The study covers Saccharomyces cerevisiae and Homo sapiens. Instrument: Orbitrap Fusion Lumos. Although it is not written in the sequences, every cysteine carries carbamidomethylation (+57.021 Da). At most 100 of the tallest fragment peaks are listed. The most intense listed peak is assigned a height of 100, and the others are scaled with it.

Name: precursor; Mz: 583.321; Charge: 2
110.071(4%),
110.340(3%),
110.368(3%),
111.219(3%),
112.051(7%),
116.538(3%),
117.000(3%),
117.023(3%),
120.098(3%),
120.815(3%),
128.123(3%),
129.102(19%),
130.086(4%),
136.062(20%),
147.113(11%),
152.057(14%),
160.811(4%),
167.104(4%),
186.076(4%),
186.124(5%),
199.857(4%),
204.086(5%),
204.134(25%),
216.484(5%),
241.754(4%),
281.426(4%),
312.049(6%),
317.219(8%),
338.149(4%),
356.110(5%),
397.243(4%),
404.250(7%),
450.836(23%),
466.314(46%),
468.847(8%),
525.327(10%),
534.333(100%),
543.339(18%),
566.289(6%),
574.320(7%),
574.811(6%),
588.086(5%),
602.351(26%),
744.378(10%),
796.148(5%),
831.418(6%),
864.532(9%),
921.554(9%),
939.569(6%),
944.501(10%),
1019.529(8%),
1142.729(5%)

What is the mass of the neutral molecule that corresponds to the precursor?
1164.627 Da, obtained as 2 × (m/z − 1.00728).

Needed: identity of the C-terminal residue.
K, lysine.

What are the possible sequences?
  RILT(ph)PTSLGK: 99%

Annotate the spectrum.
129.102 (y1-H2O), 130.086 (y1-NH3), 147.113 (y1), 186.124 (y2-H2O), 204.134 (y2), 317.219 (y3), 404.250 (y4), 466.314 (b4-H3PO4), 534.333 (parent-H3PO4²⁺), 574.320 (parent-H2O²⁺), 574.811 (parent-NH3²⁺), 602.351 (y6), 744.378 (b6-H2O), 831.418 (b7-H2O), 864.532 (b8-H3PO4), 921.554 (b9-H3PO4), 944.501 (b8-H2O), 1019.529 (b9)

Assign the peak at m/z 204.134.
m/z: 204.134 | Ion: y2 | Description: the last 2 residues (GK), charge 1+